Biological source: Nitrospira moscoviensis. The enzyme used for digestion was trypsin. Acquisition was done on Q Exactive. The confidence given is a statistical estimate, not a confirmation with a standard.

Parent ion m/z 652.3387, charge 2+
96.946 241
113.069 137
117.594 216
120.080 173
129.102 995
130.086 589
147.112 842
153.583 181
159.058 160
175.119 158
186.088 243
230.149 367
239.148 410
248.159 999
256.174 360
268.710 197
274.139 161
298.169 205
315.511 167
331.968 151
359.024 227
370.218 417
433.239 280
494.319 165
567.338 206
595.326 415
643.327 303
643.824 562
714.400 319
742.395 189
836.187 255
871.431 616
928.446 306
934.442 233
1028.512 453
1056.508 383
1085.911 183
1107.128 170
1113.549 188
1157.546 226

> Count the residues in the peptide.
11 residues.

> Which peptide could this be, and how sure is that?
VRNPQFEGQTK, probability 99%

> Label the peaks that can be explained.
y2	248.16
y1-H2O	129.10
y1	147.11
b7	871.43
y1-NH3	130.09
prec-NH3²⁺	643.82
b3	370.22
b5	595.33
b2-NH3	239.15
b9	1056.51
y2-H2O	230.15
b2	256.17
a6	714.40
b8	928.45
prec-H2O²⁺	643.33
y4	433.24
internal GQ	186.09
y8	934.44
b10	1157.55
b5²⁺	298.17
b6	742.40
immonium F	120.08

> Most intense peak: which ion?
For m/z 248.159, the assignment is y2: the last 2 residues (TK), charge 1+.